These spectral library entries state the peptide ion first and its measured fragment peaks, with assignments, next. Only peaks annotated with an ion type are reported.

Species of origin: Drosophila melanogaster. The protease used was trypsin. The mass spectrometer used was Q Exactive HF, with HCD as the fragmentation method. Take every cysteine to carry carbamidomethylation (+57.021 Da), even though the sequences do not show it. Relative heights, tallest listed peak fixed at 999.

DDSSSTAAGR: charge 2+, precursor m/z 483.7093
736.36=598 <y8>
649.33=668 <y7>
631.32=46 <y7-H2O>
562.30=963 <y6>
544.28=81 <y6-H2O>
475.26=709 <y5>
387.11=104 <b4-H2O>
374.21=488 <y4>
318.09=131 <b3>
303.18=261 <y3>
300.08=335 <b3-H2O>
290.10=43 <a3>
286.15=74 <y3-NH3>
272.64=89 <y6-H2O(2+)>
232.14=162 <y2>
231.06=999 <b2>
215.11=42 <y2-NH3>
203.07=725 <a2>
175.12=192 <y1>
175.07=141 <int SS>
173.09=38 <int TA>
158.09=67 <y1-NH3>
157.06=132 <int SS-H2O>
155.08=78 <int TA-H2O>
147.08=84 <int SS-CO>
129.07=42 <int AG>
101.07=83 <int AG-CO>
88.04=207 <a1>
Match probability: 99%

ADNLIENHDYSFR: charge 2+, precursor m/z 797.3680
1293.62=76 <y10>
1180.54=607 <y9>
1163.51=78 <y9-NH3>
1067.46=999 <y8>
1050.43=163 <y8-NH3>
1049.44=135 <y8-H2O>
1022.46=48 <b9>
938.41=418 <y7>
921.39=75 <y7-NH3>
824.37=292 <y6>
788.86=107 <precursor-NH3(2+)>
704.33=87 <y11(2+)>
695.83=48 <y11-NH3(2+)>
687.31=263 <y5>
647.31=65 <y10(2+)>
590.77=105 <y9(2+)>
572.28=519 <y4>
534.23=63 <y8(2+)>
527.28=45 <b5>
525.72=46 <y8-NH3(2+)>
525.23=77 <y8-H2O(2+)>
499.29=46 <a5>
469.71=75 <y7(2+)>
414.20=404 <b4>
409.22=143 <y3>
397.17=43 <b4-NH3>
386.20=402 <a4>
343.16=82 <int DNL>
341.22=39 <int NLI>
322.19=52 <y2>
301.11=847 <b3>
283.10=46 <b3-H2O>
273.12=69 <a3>
243.13=38 <int IE>
230.08=104 <int DN>
228.13=102 <int NL>
200.14=167 <int NL-CO>
187.07=154 <b2>
175.12=171 <y1>
159.08=40 <a2>
110.07=55 <imm H>
Match probability: 99%